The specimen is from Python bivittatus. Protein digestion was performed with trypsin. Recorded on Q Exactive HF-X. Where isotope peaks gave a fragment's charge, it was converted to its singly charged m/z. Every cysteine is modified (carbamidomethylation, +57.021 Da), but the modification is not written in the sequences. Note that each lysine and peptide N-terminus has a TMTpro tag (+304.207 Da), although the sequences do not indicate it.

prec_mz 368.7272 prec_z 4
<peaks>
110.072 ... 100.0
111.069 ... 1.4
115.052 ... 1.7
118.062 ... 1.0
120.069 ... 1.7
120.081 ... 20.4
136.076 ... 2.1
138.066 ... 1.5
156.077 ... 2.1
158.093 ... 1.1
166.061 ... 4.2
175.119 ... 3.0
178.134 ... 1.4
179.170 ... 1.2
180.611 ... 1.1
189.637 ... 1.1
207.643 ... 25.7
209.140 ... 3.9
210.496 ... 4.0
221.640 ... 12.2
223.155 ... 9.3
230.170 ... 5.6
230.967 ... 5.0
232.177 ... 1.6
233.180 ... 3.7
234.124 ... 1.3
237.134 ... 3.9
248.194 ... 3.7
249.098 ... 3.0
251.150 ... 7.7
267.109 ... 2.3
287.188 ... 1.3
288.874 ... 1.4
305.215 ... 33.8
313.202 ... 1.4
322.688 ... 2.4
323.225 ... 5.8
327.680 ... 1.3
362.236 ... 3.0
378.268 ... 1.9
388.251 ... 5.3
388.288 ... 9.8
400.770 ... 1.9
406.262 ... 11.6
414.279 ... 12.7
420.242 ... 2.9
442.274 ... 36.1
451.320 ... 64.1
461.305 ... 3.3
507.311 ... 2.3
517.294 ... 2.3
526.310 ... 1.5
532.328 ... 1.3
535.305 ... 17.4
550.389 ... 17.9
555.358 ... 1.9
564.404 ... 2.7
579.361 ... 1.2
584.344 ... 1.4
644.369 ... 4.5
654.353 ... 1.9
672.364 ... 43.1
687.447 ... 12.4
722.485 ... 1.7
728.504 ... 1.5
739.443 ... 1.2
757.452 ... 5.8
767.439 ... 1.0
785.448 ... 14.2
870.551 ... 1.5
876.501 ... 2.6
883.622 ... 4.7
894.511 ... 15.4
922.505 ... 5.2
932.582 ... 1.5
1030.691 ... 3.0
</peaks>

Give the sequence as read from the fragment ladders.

At charge 4+, a precursor m/z of 368.7272 gives a neutral mass of 1470.880 Da.

y ions: C-terminus first, starting mass water plus a proton (19.018):
y1 451.320: +432.302 = K(+304.21)
y2 550.389: +99.069 = V
y3 687.447: +137.058 = H
From: last y ion; to: whole peptide (MH+); difference: 784.44 = a stretch that the mass alone does not identify

b ladder, starting at 1.007 for a proton, read from the N-terminus:
b1 406.262: +405.255 = T with the terminal +304.21
b2 535.305: +129.043 = E
b3 672.364: +137.059 = H
b4 785.448: +113.084 = L/I
b5 922.505: +137.057 = H
(MH+ - H2O) less the final b ion: 531.37 = maybe K(+304.21) + V; order not shown

With a calculated mass of 1470.880 Da, TEHIHVK is the matched peptide. The mass differences alone cannot distinguish L from I.

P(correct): 99%
Assigned peaks:
110.072 H immonium
209.140 internal HV-CO
223.155 internal HI-CO
237.134 internal HV
249.098 internal EH-H2O
251.150 internal HI
267.109 internal EH
305.215 cleaved tag
313.202 y5+++
327.680 b3-H2O++
378.268 a1
400.770 y4++
406.262 b1
451.320 y1
507.311 a2
517.294 b2-H2O
535.305 b2
550.389 y2
644.369 a3
654.353 b3-H2O
672.364 b3
687.447 y3
757.452 a4
767.439 b4-H2O
785.448 b4
894.511 a5
922.505 b5